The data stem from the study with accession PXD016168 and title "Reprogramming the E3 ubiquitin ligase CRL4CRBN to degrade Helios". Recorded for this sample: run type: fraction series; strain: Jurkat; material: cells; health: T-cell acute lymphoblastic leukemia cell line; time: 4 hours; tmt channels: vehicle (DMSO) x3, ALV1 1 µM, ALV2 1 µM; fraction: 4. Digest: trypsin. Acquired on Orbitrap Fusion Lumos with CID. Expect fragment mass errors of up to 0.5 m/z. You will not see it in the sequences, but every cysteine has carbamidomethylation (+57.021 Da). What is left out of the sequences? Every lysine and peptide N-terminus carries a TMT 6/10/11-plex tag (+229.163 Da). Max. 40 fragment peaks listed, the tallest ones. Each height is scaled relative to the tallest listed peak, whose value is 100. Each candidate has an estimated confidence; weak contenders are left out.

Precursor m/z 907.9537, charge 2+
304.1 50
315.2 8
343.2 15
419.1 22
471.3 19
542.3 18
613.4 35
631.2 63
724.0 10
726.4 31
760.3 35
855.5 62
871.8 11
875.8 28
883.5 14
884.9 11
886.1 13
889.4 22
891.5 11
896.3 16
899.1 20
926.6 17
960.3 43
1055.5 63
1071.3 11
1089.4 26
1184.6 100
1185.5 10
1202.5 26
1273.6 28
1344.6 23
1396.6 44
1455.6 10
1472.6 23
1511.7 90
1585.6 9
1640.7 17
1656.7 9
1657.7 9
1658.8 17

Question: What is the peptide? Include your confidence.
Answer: LQAALEAEEPDDER
Chance of being right: 99%
Alternatives: none

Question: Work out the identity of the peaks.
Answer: 304.1 = y2, 315.2 = a1, 343.2 = b1, 419.1 = y3, 471.3 = b2, 542.3 = b3, 613.4 = b4, 631.2 = y5, 726.4 = b5, 760.3 = y6, 855.5 = b6, 889.4 = y7, 899.1 = prec-H2O++, 926.6 = b7, 960.3 = y8, 1055.5 = b8, 1089.4 = y9, 1184.6 = b9, 1202.5 = y10, 1273.6 = y11, 1344.6 = y12, 1396.6 = b11, 1455.6 = y13-NH3, 1472.6 = y13, 1511.7 = b12, 1640.7 = b13

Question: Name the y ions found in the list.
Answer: y2, y3, y5, y6, y7, y8, y9, y10, y11, y12 and y13.

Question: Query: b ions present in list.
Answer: b1, b2, b3, b4, b5, b6, b7, b8, b9, b11, b12 and b13.

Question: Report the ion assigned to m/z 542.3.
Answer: At m/z 542.3: b3, corresponding to the first 3 residues (LQA), charge 1+.